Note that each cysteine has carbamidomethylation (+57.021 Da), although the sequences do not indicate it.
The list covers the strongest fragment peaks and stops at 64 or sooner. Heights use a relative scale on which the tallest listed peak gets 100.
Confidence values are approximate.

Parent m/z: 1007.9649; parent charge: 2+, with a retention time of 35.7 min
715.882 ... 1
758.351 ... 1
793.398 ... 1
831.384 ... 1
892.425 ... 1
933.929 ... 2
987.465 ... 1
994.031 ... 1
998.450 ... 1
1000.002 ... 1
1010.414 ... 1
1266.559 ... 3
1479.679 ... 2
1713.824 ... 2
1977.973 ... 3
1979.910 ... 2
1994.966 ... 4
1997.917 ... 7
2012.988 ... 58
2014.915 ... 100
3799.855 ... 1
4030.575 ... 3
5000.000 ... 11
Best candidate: TMFGVNVTSSENSDKENR - tentative, 60%
Observed mass: 2013.915 Da
Identified fragments: y11 (1266.559); y13 (1479.679); precursor (2014.915)

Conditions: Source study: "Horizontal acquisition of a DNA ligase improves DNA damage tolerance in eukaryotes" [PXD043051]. Sampled organism(s): Adineta vaga. Conditions of this sample: material: whole animal soluble protein extract. Peptides were generated by digestion with trypsin. MS instrument: timsTOF Pro.